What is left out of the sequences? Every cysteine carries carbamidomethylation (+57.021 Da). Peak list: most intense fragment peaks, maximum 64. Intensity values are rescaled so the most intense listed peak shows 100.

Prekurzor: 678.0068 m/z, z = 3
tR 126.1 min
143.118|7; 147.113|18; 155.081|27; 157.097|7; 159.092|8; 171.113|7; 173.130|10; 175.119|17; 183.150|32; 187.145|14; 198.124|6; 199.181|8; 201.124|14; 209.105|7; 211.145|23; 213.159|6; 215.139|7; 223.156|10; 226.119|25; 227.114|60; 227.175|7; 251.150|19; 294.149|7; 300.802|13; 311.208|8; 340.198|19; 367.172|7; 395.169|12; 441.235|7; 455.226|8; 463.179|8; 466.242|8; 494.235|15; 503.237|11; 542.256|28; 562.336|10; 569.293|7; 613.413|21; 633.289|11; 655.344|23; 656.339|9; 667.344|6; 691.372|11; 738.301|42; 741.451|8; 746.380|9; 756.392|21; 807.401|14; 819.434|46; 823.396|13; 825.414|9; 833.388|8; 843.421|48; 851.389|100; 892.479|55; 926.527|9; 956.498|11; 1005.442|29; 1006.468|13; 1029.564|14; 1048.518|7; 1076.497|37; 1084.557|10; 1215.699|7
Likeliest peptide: AADHVEDLPGALSTLSDLHA [0.99]
Modifications: none
Formula: C87H138N24O32
Monoisotopic mass: 2030.9909 Da
Mass error: +3.8 ppm
Explained intensity: 66%
Bonds covered: 14 of 19
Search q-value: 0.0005
Specificity: one end was not made by the enzyme
What each peak is: 155.081 internal PG, 173.130 internal LS-CO, 183.150 internal LP-CO, 187.145 internal TL-CO, 201.124 internal LS, 209.105 y2-H2O, 211.145 internal LP, 215.139 internal TL, 223.156 internal LH-CO, 226.119 internal PGA, 227.114 y2, 251.150 internal LH, 340.198 y3, 367.172 a4, 395.169 b4, 455.226 y4, 466.242 a5, 494.235 b5, 503.237 b10++, 542.256 y5, 655.344 y6, 738.301 b7, 756.392 y7, 819.434 y16++, 823.396 a8, 825.414 y8-H2O, 833.388 b8-H2O, 843.421 y8, 851.389 b8, 956.498 y9, 1076.497 b11, 1084.557 y11

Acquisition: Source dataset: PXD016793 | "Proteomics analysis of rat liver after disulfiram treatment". The sample was sourced from Rattus norvegicus. The sample: strain: Sprague-Dawley; material: liver; treatment: disulfiram; dose: 100 mg/kg body weight; medium: standard diet; time: 12 weeks. Protein digestion was performed with trypsin. Recorded with HCD fragmentation (instrument: Q Exactive).